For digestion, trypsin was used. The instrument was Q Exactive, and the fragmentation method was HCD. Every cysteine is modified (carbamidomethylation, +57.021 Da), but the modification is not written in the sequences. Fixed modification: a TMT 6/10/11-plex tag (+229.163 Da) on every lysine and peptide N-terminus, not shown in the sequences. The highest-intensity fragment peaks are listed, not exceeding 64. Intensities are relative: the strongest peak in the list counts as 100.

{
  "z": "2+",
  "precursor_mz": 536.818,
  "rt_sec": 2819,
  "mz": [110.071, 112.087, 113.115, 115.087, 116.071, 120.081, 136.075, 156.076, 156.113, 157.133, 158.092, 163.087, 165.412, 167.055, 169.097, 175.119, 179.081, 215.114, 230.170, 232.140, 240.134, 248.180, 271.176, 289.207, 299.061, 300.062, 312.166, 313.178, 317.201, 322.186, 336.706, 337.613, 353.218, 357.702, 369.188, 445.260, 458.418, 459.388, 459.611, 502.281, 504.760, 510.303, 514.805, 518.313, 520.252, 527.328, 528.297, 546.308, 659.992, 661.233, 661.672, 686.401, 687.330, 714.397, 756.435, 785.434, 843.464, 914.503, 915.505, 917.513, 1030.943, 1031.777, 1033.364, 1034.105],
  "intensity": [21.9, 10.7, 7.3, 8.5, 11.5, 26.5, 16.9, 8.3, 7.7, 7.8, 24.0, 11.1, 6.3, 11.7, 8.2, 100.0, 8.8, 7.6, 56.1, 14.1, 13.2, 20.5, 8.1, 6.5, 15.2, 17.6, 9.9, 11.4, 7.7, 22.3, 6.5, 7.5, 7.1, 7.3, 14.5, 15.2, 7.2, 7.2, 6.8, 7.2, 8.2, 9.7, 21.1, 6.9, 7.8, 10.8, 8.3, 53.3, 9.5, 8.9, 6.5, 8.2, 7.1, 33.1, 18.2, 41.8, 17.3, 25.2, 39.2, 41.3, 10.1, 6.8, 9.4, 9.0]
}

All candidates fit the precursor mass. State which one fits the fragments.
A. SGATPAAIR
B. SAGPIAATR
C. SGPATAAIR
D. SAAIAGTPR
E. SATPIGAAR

A, sequence SGATPAAIR. Matching the b and y ions to the spectrum gives 8 for A, 4 for B, 5 for C, 3 for D and 3 for E.

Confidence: 99%
Assignments: 175.119 is y1 | 230.170 is intact tag | 546.308 is b4 | 785.434 is b7 | 714.397 is b6 | 158.092 is y1-NH3 | 756.435 is y8 | 445.260 is b3 | 240.134 is internal PAA | 527.328 is y5 | 112.087 is imm(R-NH3) | 510.303 is y5-NH3 | 686.401 is a6 | 271.176 is y2-NH3 | 317.201 is b1 | 353.218 is internal PAAI | 518.313 is a4 | 289.207 is a1